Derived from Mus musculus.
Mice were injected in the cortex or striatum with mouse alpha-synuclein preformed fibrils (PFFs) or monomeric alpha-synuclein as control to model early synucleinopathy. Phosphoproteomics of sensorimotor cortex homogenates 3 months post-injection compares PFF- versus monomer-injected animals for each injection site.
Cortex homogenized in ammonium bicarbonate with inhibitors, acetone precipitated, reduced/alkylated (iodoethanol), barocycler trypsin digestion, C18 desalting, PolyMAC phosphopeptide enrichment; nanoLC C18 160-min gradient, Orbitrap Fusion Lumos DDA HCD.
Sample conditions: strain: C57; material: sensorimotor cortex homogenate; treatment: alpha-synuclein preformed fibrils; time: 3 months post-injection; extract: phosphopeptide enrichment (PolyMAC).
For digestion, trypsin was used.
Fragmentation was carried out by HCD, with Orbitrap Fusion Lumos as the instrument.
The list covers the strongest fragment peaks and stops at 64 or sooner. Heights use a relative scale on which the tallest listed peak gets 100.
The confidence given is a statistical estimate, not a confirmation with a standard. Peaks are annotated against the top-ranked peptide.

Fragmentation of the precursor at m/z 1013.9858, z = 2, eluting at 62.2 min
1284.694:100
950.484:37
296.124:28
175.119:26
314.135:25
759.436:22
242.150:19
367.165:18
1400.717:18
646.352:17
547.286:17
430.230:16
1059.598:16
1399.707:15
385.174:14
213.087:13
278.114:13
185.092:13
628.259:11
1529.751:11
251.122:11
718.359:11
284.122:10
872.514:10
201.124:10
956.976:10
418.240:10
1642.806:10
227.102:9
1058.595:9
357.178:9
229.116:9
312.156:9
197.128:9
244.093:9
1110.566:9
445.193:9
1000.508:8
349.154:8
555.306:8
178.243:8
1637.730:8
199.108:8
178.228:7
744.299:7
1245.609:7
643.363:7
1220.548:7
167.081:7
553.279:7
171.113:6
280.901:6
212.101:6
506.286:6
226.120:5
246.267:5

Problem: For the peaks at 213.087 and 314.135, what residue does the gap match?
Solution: The residue matching the gap of 101.048 is threonine (T), residue mass 101.048.

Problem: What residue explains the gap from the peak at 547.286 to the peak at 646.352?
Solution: The two peaks differ by 99.066; this matches valine (V), residue mass 99.068.

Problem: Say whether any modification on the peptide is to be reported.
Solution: Negative.

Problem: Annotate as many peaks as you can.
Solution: int PT-CO at 171.113 | y1 at 175.119 | a2 at 185.092 | int PT at 199.108 | int VE-CO at 201.124 | b2 at 213.087 | int PE at 227.102 | int VE at 229.116 | int NE at 244.093 | b3-H2O at 296.124 | b3 at 314.135 | a4 at 357.178 | b4-H2O at 367.165 | b4 at 385.174 | y3 at 418.240 | y4 at 547.286 | b6 at 628.259 | y5 at 646.352 | y6 at 759.436 | y7 at 872.514 | y8 at 1058.595 | y10 at 1284.694 | y13 at 1642.806

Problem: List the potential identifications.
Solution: DPTANEDPEWILVEKDR
How sure: probable, 90%

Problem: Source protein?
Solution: Reticulocalbin-2 (Rcn2, Q8BP92), residues 221 to 237.

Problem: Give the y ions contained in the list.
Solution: y1, y3, y4, y5, y6, y7, y8, y10 and y13.

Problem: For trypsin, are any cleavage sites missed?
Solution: 1 missed, following K15.